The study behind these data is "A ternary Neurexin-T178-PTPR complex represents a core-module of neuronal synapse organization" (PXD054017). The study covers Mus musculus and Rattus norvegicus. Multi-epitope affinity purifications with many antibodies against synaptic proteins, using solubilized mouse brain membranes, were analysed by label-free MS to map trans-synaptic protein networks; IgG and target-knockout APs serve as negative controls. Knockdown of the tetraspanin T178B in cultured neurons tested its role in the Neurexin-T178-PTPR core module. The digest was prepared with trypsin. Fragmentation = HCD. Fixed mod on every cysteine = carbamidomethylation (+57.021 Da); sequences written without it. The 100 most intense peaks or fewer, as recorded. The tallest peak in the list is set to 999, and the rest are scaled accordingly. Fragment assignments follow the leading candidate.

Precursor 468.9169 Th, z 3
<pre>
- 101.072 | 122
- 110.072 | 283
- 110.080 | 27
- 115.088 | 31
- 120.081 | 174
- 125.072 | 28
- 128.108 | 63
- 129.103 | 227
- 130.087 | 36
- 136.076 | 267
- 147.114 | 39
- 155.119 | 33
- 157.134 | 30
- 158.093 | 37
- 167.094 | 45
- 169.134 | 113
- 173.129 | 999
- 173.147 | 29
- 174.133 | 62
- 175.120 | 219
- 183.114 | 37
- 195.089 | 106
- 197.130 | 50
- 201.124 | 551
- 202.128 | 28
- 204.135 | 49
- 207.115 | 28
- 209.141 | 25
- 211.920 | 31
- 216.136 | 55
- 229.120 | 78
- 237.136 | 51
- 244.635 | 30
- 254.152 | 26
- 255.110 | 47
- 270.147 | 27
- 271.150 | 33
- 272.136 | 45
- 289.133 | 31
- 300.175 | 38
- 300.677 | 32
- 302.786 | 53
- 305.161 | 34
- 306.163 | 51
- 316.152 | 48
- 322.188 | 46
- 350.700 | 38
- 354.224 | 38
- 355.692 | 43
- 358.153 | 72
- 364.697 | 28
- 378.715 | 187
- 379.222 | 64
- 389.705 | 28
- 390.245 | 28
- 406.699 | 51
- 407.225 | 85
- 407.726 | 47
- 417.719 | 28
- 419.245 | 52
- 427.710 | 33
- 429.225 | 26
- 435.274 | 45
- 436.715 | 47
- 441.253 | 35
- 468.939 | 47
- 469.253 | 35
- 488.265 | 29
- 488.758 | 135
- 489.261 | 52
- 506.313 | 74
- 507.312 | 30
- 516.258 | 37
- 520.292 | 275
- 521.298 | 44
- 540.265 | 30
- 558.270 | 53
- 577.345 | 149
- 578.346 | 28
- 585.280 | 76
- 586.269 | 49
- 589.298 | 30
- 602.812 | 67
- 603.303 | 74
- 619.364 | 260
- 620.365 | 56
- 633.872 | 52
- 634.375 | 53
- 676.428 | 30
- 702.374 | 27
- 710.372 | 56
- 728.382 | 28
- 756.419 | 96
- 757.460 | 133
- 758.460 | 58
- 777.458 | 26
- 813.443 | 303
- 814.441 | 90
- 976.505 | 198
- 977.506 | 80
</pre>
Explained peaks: 110.07 = imm H, 136.08 = imm Y, 158.09 = y1-17, 167.09 = internal-GH-28, 173.13 = a2, 174.13 = a2 M+1, 175.12 = y1, 183.11 = b2-18, 195.09 = internal-GH, 201.12 = b2, 202.13 = b2 M+1, 209.14 = internal-HV-28, 229.12 = internal-DI, 237.14 = internal-HV, 289.13 = y2-17, 306.16 = y2, 316.15 = b3, 358.15 = internal-YGH, 378.72 = y6^2+, 407.23 = y7^2+, 407.73 = y7^2+ M+1, 419.25 = y3, 488.76 = y8^2+, 489.26 = y8^2+ M+1, 520.29 = y4, 521.30 = y4 M+1, 602.81 = y10^2+, 619.36 = y5, 620.37 = y5 M+1, 756.42 = y6, 813.44 = y7, 814.44 = y7 M+1, 976.51 = y8, 977.51 = y8 M+1
Possible sequences: {"TVDIYGHVTLMR": "99%"}
Molecular formula: C62H101N17O18S; Calculated mass: 1403.7231 Da; Precursor error: +4.1 ppm; Cleavages seen: 10 of 11; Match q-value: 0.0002; Neutral mass: 1403.729 Da; Order not fixed by the main ion series: T1-V2